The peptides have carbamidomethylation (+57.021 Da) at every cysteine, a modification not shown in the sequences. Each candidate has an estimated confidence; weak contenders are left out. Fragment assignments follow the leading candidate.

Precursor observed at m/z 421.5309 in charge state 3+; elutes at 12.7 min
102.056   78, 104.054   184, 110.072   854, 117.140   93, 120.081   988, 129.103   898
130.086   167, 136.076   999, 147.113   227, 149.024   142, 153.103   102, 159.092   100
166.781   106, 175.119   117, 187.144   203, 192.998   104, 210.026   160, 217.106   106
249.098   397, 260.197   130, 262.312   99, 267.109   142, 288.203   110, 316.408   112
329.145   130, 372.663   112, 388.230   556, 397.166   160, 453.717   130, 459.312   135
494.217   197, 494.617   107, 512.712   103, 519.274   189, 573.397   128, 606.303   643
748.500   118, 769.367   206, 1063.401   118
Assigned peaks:
y(1) +R: 175.119
y(4) +GGV: 388.230
y(5) +M: 519.274
y(6) +S: 606.303
y(7) +Y: 769.367
y(8)++ +H: 453.717
b(4): 494.217
b(5)++ +Y: 329.145
b(6)++ +S: 372.663
int. MQH: 397.166
imm. M: 104.054
imm. H: 110.072
imm. Y: 136.076
Assignment: PMQHYSMGGVR [99%]
Modifications: none; Elemental formula: C53H83N17O15S2; Monoisotopic mass: 1261.5696 Da; Precursor mass error: +1.0 ppm; Bonds covered: 6 of 10; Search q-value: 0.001; Protein match: Fumarate reductase flavoprotein subunit (frdA, O06913); Location: 393-403; Protein's organism: Helicobacter pylori; Neutral mass: 1261.571 Da; Stretches of unproven order: P1-Q3, G8-V10

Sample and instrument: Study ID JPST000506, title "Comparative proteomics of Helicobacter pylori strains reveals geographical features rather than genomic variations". Experimental condition: organism: Helicobacter pylori. The digestion used trypsin.